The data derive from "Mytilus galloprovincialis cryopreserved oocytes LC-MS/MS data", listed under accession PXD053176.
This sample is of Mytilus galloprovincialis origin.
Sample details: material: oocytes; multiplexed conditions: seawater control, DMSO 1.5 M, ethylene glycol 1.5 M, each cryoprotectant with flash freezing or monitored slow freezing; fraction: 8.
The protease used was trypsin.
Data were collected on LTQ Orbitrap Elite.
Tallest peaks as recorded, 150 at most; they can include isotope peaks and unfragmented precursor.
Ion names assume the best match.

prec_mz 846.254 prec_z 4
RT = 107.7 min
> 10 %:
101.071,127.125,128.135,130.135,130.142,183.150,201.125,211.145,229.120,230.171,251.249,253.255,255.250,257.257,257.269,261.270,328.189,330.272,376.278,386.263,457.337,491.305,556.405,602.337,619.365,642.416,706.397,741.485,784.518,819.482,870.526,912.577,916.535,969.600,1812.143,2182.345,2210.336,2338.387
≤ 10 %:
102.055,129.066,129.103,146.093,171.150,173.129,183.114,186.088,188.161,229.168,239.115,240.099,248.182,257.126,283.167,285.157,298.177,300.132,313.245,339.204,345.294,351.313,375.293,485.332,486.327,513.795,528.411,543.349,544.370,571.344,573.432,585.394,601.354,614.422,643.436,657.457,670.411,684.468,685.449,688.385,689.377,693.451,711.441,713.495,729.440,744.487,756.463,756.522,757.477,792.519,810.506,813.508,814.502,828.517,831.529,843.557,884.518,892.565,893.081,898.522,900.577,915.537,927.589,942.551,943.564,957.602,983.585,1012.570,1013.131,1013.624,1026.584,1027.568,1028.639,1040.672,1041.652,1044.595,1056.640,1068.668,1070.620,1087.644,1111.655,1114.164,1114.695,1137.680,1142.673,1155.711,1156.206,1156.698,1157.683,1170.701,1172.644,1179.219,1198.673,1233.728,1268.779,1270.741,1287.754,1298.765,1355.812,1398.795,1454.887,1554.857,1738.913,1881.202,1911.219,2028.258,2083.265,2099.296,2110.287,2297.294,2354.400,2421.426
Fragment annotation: 376.278 is y1; 491.305 is y2; 619.365 is y3; 706.397 is y4; 819.482 is y5; 916.535 is y6; 1044.595 is y7; 1172.644 is y8; 229.120 is b2; 328.189 is b3; 784.518 is b5; 912.577 is b6; 969.600 is b7; 1068.668 is b8; 1155.711 is b9; 1268.779 is b10; 1355.812 is b11; 1454.887 is b12; 1812.143 is b13; 1911.219 is b14; 1013.131 is b15^2; 1041.652 is b16^2; 2210.336 is b17; 2338.387 is b18; 1233.728 is b19^2; 601.354 is y3-H2O; 602.337 is y3-NH3; 688.385 is y4-H2O; 689.377 is y4-NH3; 898.522 is y6-H2O; 1026.584 is y7-H2O; 1027.568 is y7-NH3; 513.795 is y7-H2O^2; 2297.294 is y17-NH3; 1137.680 is b9-H2O; 201.125 is a2; 756.522 is a5; 1040.672 is a8; 2182.345 is a17; 183.150 is int PL-CO; 186.088 is int QG; 211.145 is int PL; 257.126 is int QQ; 285.157 is int QGV; 298.177 is int PLS; 300.132 is int NGQ; 339.204 is int QPL; 457.337 is int VK(tmt); 486.327 is int K(tmt)Q; 543.349 is int K(tmt)QG; 544.370 is int SVK(tmt); 556.405 is int VVK(tmt); 585.394 is int VK(tmt)Q; 642.416 is int VK(tmt)QG; 643.436 is int SVK(tmt)V; 657.457 is int ISVK(tmt); 684.468 is int VVK(tmt)Q; 685.449 is int EVVK(tmt); 101.071 is imm. Q; 102.055 is imm. E; 230.171 is tag ion; 127.125 is tag reporter; 128.135 is tag reporter; 130.135 is tag reporter; 130.142 is tag reporter; 1013.624 is b15^2 13C
Putative IDs:
- VEVVK(tmt)QGVSISVK(tmt)VNGQQQPLSQDK(tmt), 0.99
Chemical formula: C140[13C]12H260N37[15N]3O45
Calculated monoisotopic mass: 3380.9600 Da
Cleavages seen: 22 of 24
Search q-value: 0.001
Precursor neutral mass: 3380.987 Da
Order not fixed by the main ion series: V1-E2, V4-K5